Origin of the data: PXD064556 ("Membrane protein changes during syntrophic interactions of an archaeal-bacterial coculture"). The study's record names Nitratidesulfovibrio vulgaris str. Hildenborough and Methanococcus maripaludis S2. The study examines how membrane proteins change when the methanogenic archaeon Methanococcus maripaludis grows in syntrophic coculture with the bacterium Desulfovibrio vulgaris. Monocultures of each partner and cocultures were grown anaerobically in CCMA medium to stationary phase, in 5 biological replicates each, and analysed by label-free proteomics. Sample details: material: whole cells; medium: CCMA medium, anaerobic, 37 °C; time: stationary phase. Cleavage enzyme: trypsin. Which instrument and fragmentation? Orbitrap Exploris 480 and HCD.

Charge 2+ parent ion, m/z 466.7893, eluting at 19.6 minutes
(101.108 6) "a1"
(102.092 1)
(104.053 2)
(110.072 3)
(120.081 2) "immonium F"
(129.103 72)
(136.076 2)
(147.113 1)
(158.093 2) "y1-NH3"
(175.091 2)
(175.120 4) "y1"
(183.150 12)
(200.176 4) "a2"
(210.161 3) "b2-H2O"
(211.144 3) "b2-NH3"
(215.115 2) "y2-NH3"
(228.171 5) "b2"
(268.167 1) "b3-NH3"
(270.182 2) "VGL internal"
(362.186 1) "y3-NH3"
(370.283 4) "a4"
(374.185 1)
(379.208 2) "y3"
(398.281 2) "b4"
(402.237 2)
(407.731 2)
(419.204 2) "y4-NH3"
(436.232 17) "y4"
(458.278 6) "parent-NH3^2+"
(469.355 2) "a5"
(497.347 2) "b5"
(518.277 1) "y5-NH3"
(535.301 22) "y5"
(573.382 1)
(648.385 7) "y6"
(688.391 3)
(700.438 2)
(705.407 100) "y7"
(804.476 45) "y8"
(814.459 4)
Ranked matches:
1. KVGLVGFGR: 0.99
PTMs: none; Elemental formula: C43H73N13O10; Calculated monoisotopic mass: 931.5603 Da; Share of listed intensity explained: 69%; Protein match: D-isomer specific 2-hydroxyacid dehydrogenase family protein (DVU_0339, Q72F75); Organism: Nitratidesulfovibrio vulgaris; Neutral mass: 931.564 Da